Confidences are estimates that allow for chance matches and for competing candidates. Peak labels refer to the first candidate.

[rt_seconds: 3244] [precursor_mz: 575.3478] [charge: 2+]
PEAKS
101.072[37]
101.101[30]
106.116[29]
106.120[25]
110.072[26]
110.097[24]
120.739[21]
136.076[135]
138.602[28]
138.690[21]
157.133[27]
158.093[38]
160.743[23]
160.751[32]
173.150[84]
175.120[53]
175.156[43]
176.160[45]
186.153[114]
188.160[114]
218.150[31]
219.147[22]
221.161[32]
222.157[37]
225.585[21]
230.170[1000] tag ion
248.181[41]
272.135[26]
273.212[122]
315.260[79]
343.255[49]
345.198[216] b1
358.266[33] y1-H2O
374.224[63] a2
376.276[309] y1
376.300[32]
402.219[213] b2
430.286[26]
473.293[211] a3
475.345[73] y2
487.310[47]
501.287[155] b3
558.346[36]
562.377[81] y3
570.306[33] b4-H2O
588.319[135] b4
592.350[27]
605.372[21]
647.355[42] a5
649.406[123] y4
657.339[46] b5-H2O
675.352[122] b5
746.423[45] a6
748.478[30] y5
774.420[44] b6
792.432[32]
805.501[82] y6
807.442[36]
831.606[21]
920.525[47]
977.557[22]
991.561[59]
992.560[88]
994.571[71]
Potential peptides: {"[TMT6plex]-DGVSSVK[TMT6plex]": "firm"}
Chemical formula: C44[13C]8H90N10[15N]2O16
Theoretical neutral mass: 1148.6807 Da
Precursor error: +0.3 ppm
Backbone bonds with an ion: 6 of 6
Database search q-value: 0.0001
Precursor neutral mass: 1148.681 Da
Order taken from the database: none

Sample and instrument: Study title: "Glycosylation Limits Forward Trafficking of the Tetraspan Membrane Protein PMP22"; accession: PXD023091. The sample was taken from Homo sapiens. Sample details: strain: HEK293; material: cell lysate; treatment: anti-myc co-immunoprecipitation (PMP22 bait); extract: anti-myc immunoprecipitate; method: TMT 6-plex, MudPIT LC-MS/MS. Protease for the digest: trypsin. Which fragmentation method? HCD.